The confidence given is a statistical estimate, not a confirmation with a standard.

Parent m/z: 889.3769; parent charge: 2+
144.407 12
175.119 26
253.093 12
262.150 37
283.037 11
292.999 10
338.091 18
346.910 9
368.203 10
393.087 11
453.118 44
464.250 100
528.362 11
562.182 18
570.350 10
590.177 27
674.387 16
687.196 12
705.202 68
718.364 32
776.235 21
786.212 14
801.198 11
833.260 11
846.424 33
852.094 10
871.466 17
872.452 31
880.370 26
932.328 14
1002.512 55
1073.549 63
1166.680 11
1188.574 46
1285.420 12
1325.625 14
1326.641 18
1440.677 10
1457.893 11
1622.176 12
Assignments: y1 at 175.12 | internal-HD at 253.09 | b3 at 338.09 | b4 at 453.12 | a5 at 562.18 | b5 at 590.18 | b6-H2O at 687.20 | b6 at 705.20 | y6 at 718.36 | b7 at 776.24 | b8 at 833.26 | y7 at 846.42 | parent-H2O²⁺ at 880.37 | b9 at 932.33 | y9 at 1002.51 | y10 at 1073.55 | y11 at 1188.57 | y12 at 1325.63
Sequence: C(+39.99)GHDHDAGVQC(+57.02)AAQIR
Assignment confidence: medium

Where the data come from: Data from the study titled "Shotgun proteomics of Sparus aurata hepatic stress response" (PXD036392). The sample originates from Sparus aurata. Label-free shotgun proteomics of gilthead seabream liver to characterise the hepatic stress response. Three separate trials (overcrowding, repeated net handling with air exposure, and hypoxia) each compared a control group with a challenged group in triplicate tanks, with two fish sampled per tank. Experimental condition: material: liver; trial: net handling; time: 45 days. The enzyme used for digestion was trypsin. These spectra were measured on Q Exactive.